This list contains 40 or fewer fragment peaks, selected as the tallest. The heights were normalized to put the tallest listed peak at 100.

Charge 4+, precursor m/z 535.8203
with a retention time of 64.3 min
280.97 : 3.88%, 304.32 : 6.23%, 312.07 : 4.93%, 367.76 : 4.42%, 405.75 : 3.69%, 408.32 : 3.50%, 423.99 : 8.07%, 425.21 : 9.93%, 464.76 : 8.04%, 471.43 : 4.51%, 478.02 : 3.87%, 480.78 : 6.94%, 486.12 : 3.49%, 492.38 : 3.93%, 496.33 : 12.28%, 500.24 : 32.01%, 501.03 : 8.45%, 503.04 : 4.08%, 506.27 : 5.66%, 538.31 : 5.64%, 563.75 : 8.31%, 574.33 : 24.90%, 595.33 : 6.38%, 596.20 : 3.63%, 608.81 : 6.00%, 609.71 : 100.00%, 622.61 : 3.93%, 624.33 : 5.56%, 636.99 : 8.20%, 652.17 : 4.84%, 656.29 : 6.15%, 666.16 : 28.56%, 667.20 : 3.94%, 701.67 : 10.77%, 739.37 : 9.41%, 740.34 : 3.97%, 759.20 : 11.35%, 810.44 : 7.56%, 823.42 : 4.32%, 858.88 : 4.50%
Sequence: [TMT6plex]-FK[TMT6plex]ILDAAIADQALHR - confident, 99%
Elemental formula: C92[13C]8H164N24[15N]2O25
Calculated mass: 2139.2570 Da
Bonds covered: 11 of 14
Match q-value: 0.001
Source protein: Tr-type G domain-containing protein (PECAL_3P12830, A0A8J2WWJ5)
Position in protein: 800-814
Species: Pelagomonas calceolata
Measured neutral mass: 2139.252 Da
Order taken from the database: F1-K2, H14-R15
Assigned peaks: 312.07 y2, 367.76 b2(2+), 405.75 y7(2+), 425.21 y3, 480.78 b4(2+), 496.33 y4, 538.31 b5(2+), 574.33 b6(2+), 609.71 b7(2+), 624.33 y5, 666.16 b8(2+), 701.67 b9(2+), 739.37 y6, 740.34 y6 isotope, 759.20 b10(2+), 810.44 y7

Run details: The biological source of the sample is Pelagomonas calceolata. Recorded for this sample: strain: CCMP1756; material: cells; medium: Aquil synthetic seawater; mixed conditions: iron replete, deplete and resupply at high and low light, day and night, plus pooled reference; fraction: 10. The peptides result from digestion with trypsin. Tandem mass spectra were obtained on LTQ Orbitrap Velos by means of CID fragmentation. Fragment masses are of low resolution, good to about 0.5 m/z.